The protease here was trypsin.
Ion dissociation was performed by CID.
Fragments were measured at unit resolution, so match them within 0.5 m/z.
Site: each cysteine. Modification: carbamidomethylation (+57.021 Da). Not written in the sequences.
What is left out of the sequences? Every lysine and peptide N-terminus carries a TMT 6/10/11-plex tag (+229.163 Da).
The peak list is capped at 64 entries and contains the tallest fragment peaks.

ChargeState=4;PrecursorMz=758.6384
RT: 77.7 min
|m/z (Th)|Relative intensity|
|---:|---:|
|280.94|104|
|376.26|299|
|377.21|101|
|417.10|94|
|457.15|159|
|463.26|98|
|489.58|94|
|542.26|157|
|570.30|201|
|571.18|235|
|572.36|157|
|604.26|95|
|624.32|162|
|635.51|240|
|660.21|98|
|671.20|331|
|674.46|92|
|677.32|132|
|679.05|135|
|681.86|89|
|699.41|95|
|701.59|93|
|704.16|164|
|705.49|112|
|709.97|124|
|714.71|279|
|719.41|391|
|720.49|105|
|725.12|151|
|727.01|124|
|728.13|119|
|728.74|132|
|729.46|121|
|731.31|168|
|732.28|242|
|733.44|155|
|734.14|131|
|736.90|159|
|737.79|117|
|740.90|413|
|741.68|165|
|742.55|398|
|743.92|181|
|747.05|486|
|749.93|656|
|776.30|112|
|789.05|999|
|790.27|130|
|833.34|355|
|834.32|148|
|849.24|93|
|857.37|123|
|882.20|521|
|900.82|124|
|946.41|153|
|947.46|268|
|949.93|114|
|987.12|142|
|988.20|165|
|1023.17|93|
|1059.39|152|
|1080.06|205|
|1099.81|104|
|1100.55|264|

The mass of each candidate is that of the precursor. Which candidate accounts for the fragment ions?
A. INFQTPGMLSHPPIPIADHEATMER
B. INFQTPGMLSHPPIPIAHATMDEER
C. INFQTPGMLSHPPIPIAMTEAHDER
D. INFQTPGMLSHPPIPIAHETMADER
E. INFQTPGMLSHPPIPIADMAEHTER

It is E, INFQTPGMLSHPPIPIADMAEHTER. Per candidate, the matched b and y ions number 20 for A, 20 for B, 19 for C, 19 for D and 23 for E.

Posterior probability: 0.99
Fragment annotation:
542.26 → y4
671.20 → y5
988.20 → y8
1059.39 → y9
789.05 → y14^2
857.37 → y15^2
900.82 → y16^2
1023.17 → y18^2
457.15 → b2
604.26 → b3
732.28 → b4
833.34 → b5
882.20 → b14^2
987.12 → b16^2
1080.06 → b18^2
834.32 → b5 M+1